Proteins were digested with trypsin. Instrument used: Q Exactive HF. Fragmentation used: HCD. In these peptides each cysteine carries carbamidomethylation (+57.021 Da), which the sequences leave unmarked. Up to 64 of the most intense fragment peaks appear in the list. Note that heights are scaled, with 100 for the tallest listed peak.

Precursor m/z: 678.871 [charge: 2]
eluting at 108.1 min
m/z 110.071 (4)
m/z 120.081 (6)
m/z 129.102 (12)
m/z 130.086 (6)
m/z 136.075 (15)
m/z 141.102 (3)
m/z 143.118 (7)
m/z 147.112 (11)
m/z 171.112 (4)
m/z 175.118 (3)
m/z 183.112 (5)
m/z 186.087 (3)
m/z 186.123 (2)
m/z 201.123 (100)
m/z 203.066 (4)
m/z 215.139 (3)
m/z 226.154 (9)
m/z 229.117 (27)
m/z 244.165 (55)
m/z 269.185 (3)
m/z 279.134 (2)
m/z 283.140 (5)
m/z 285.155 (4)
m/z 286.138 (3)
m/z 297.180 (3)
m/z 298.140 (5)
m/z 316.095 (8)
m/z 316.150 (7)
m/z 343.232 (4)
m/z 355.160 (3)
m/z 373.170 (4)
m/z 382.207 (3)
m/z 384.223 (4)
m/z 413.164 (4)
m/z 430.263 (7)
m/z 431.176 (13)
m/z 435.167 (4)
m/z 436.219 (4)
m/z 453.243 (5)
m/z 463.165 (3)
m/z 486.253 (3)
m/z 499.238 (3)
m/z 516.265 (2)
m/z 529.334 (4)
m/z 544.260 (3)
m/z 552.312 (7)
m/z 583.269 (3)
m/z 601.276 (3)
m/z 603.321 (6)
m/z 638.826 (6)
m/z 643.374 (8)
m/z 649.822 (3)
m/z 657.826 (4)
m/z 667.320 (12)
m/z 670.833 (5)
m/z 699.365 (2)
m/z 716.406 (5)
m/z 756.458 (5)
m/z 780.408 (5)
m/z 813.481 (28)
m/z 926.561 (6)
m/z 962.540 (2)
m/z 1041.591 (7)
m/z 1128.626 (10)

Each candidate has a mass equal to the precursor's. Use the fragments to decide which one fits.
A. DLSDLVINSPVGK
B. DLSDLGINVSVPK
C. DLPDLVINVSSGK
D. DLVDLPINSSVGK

Candidate B. Matched b and y fragment ions: 9 for A, 16 for B, 3 for C and 3 for D.

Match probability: 0.99
Interpreted peaks: y1-H2O 129.102, y1-NH3 130.086, int LG-CO 143.118, y1 147.112, int LG 171.112, a2 201.123, int SD 203.066, y2-H2O 226.154, b2 229.117, y2 244.165, int GIN 285.155, int DLG 286.138, b3-H2O 298.140, b3 316.150, y3 343.232, int SDLG 373.170, int GINV 384.223, b4-H2O 413.164, y4 430.263, b4 431.176, a5 516.265, y5 529.334, b5 544.260, b6-H2O 583.269, b6 601.276, y6 643.374, y7 756.458, y8 813.481, y9 926.561, y10 1041.591, y11 1128.626